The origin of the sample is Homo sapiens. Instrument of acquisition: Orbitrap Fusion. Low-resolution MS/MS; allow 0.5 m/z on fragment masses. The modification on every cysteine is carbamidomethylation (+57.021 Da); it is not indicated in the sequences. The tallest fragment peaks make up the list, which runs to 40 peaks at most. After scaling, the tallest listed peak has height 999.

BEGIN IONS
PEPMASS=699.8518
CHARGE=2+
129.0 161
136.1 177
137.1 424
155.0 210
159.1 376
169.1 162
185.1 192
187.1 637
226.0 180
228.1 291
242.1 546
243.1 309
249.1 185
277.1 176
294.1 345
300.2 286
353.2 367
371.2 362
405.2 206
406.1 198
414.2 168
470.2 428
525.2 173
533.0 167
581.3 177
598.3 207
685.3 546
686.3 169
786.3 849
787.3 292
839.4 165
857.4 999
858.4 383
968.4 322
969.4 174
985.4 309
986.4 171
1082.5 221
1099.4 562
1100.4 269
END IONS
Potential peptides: {"DALNQATSQVESK[Label:13C(6)15N(2)]": "99%"}
Modifications: a heavy SILAC label on K13 | Elemental formula: C50[13C]6H95N15[15N]2O24 | Precursor error: +0.9 ppm | Intensity explained: 75% | Source protein: Ribosome-binding protein 1 (RRBP1, Q9P2E9) | Protein positions: 807-819 | Taxon: Homo sapiens | Precursor neutral mass: 1397.689 Da
Fragment matches:
137.1 → y(1)-H2O
155.0 → y(1)
159.1 → a(2)
169.1 → b(2)-H2O
187.1 → b(2)
242.1 → y(2)
300.2 → b(3)
353.2 → y(3)-H2O
371.2 → y(3)
414.2 → b(4)
470.2 → y(4)
525.2 → b(5)-NH3
581.3 → y(5)-NH3
598.3 → y(5)
685.3 → y(6)
686.3 → y(6) M+1
786.3 → y(7)
787.3 → y(7) M+1
839.4 → y(8)-H2O
857.4 → y(8)
858.4 → y(8) M+1
985.4 → y(9)
986.4 → y(9) M+1
1082.5 → y(10)-NH3
1099.4 → y(10)
1100.4 → y(10) M+1